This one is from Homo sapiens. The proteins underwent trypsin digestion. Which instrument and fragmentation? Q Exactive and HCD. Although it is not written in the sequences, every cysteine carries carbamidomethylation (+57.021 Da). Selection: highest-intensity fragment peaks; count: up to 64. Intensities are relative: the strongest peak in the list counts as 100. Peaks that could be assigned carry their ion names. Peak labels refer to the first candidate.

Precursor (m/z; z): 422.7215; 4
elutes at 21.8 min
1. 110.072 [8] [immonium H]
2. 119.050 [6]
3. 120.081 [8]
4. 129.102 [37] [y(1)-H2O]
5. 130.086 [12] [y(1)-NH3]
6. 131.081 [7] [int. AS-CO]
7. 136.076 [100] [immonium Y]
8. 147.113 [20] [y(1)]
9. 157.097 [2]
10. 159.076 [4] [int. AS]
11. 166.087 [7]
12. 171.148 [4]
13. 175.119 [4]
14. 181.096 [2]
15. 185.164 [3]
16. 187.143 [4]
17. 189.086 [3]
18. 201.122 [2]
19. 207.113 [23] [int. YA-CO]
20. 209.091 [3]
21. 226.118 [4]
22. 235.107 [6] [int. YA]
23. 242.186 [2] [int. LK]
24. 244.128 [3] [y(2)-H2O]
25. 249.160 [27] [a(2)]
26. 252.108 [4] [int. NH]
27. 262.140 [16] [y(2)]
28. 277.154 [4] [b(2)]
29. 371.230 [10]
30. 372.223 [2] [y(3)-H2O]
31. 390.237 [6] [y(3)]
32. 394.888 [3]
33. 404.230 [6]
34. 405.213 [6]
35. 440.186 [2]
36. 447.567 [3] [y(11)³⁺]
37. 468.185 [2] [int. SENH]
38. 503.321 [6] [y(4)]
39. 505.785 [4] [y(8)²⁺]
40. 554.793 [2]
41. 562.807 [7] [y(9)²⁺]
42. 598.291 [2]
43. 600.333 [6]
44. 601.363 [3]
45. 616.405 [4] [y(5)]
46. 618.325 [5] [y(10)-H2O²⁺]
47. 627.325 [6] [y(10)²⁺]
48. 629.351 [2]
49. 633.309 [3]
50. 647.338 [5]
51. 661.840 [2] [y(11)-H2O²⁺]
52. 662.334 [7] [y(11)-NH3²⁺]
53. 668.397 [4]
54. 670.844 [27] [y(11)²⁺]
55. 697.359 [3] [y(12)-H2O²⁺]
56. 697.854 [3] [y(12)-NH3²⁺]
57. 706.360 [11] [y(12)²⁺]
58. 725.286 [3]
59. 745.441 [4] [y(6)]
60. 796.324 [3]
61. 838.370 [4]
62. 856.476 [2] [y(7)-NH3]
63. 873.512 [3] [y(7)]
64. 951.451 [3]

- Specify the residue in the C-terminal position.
  Lysine, written K.

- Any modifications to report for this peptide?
  No, nothing to report.

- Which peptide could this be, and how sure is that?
  LYASENHQEILKDK
Est. probability: 99%